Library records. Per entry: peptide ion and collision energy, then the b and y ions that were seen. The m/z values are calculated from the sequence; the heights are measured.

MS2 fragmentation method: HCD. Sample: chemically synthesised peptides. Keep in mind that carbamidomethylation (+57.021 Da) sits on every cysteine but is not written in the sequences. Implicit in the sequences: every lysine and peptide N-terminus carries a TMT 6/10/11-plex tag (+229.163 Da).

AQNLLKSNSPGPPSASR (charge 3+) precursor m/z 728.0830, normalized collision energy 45
[
175.119 / 80 y1
262.151 / 13 y2
301.207 / 55 b1
307.666 / 5 y6^2
333.188 / 11 y3
420.220 / 6 y4
429.266 / 50 b2
517.273 / 22 y5
543.309 / 100 b3
563.871 / 24 b6^2
607.387 / 12 b7^2
614.326 / 33 y6
656.393 / 68 b4
664.409 / 32 b8^2
671.347 / 20 y7
707.386 / 6 y12^2
707.925 / 25 b9^2
763.928 / 5 y13^2
768.400 / 70 y8
784.962 / 22 b11^2
855.432 / 26 y9
969.475 / 12 y10
1004.565 / 8 b16^2
1056.507 / 34 y11
1413.765 / 8 y12
1526.849 / 6 y13
]

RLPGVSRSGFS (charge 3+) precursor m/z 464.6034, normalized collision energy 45
[
106.050 / 32 y1
193.639 / 100 b1^2
250.181 / 5 b2^2
253.118 / 13 y2
298.708 / 3 b3^2
327.218 / 19 b4^2
376.753 / 18 b5^2
386.271 / 22 b1
397.172 / 2 y4
420.269 / 27 b6^2
447.227 / 4 y9^2
499.355 / 2 b2
553.273 / 19 y5
570.346 / 2 b9^2
640.305 / 33 y6
653.430 / 4 b4
739.373 / 12 y7
752.498 / 3 b5
796.395 / 31 y8
839.530 / 5 b6
893.448 / 22 y9
1006.532 / 5 y10
]

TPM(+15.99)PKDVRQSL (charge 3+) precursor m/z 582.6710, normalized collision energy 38
[
331.218 / 37 b1
515.312 / 4 b5^2
572.825 / 30 b6^2
586.353 / 15 y8^2
602.362 / 100 y5
708.398 / 11 y10^2
764.440 / 19 b9^2
]

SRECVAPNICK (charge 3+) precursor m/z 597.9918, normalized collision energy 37
[
237.155 / 4 b2^2
268.657 / 4 y2^2
301.677 / 9 b3^2
317.202 / 1 b1
376.276 / 41 y1
381.692 / 22 b4^2
430.747 / 35 y5^2
431.226 / 26 b5^2
466.745 / 62 b6^2
473.303 / 3 b2
515.271 / 19 b7^2
536.306 / 100 y2
572.293 / 67 b8^2
602.346 / 6 b3
628.835 / 10 b9^2
649.390 / 42 y3
708.850 / 4 b10^2
738.387 / 1 y10^2
762.377 / 4 b4
763.433 / 32 y4
860.486 / 65 y5
931.523 / 11 y6
932.482 / 38 b6
1030.592 / 2 y7
1143.578 / 17 b8
1190.622 / 2 y8
1256.662 / 4 b9
1416.693 / 1 b10
]

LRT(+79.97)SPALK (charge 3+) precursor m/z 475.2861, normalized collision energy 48
[
250.181 / 45 b2^2
329.228 / 5 y4^2
340.688 / 5 b3^2
343.254 / 40 b1
376.276 / 100 y1
489.360 / 51 y2
560.397 / 38 y3
657.450 / 21 y4
744.482 / 5 y5
]

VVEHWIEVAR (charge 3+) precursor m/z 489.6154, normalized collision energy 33
[
175.119 / 14 y1
246.156 / 4 y2
329.239 / 10 b1
345.224 / 17 y3
347.708 / 59 b4^2
387.219 / 2 y6^2
428.307 / 17 b2
440.748 / 26 b5^2
455.748 / 7 y7^2
474.267 / 56 y4
497.290 / 5 b6^2
557.350 / 100 b3
561.811 / 8 b7^2
587.351 / 87 y5
694.409 / 59 b4
773.430 / 44 y6
910.489 / 2 y7
]

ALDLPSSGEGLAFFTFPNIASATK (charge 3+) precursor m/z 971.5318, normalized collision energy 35
[
301.207 / 4 b1
376.276 / 19 y1
414.291 / 5 b2
477.323 / 24 y2
515.808 / 5 y8^2
529.318 / 46 b3
548.361 / 18 y3
589.343 / 2 y9^2
635.393 / 37 y4
642.402 / 82 b4
706.430 / 42 y5
739.455 / 5 b5
819.514 / 11 y6
826.487 / 18 b6
913.519 / 14 b7
933.557 / 8 y7
970.541 / 7 b8
1030.609 / 100 y8
1099.583 / 16 b9
1156.605 / 48 b10
1177.678 / 17 y9
1269.689 / 20 b11
1278.725 / 15 y10
1340.726 / 27 b12
1425.794 / 7 y11
1487.794 / 8 b13
1572.862 / 4 y12
1634.863 / 2 b14
1735.910 / 2 b15
]

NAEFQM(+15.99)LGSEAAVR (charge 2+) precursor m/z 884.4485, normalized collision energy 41
[
175.119 / 87 y1
274.187 / 11 y2
344.213 / 79 b1
345.224 / 12 y3
415.250 / 47 b2
416.262 / 58 y4
544.293 / 100 b3
545.304 / 24 y5
632.336 / 7 y6
689.358 / 24 y7
691.361 / 40 b4
802.442 / 25 y8
819.420 / 45 b5
966.455 / 5 b6
]

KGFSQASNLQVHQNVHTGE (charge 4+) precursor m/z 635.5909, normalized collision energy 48
[
148.060 / 15 y1
205.082 / 14 y2
294.218 / 5 b1^2
306.130 / 3 y3
322.728 / 7 b2^2
396.263 / 17 b3^2
439.779 / 28 b4^2
443.188 / 8 y4
503.808 / 76 b5^2
539.326 / 52 b6^2
582.843 / 47 b7^2
586.002 / 2 b12^3
587.428 / 6 b1
628.688 / 1 b13^3
639.864 / 100 b8^2
644.450 / 1 b2
696.406 / 28 b9^2
760.435 / 22 b10^2
791.518 / 3 b3
809.969 / 4 b11^2
878.550 / 4 b4
1006.609 / 5 b5
1077.646 / 2 b6
1164.678 / 2 b7
1278.721 / 4 b8
]

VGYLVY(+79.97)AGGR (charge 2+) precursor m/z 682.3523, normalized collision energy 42
[
175.119 / 63 y1
232.140 / 23 y2
289.162 / 30 y3
329.239 / 50 b1
360.199 / 28 y4
386.260 / 54 b2
549.323 / 86 b3
603.229 / 17 y5
662.407 / 100 b4
702.297 / 21 y6
761.476 / 72 b5
815.381 / 19 y7
978.444 / 9 y8
1004.506 / 14 b6
1035.466 / 40 y9
1075.543 / 5 b7
]